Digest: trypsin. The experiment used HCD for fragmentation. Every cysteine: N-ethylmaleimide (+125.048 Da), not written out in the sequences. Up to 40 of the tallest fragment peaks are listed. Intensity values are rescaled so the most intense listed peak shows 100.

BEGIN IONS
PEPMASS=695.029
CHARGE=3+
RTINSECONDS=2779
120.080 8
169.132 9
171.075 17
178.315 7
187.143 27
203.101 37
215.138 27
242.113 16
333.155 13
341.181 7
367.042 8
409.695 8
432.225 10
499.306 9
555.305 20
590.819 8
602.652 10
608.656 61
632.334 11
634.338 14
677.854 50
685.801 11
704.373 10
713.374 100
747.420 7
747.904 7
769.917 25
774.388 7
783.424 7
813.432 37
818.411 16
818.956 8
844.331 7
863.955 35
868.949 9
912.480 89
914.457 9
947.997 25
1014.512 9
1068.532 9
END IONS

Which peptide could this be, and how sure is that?
STAPTSIASSAPSPTLDARPR (99%)

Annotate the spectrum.
499.306 y4, 555.305 y10^2, 590.819 y11^2, 634.338 y12^2, 677.854 y13^2, 713.374 y14^2, 769.917 y15^2, 813.432 y16^2, 863.955 y17^2, 912.480 y18^2, 608.656 y18^3, 947.997 y19^2, 632.334 y19^3, 704.373 y14-18^2, 171.075 b2-18, 242.113 b3-18, 187.143 internal TL-28, 215.138 internal TL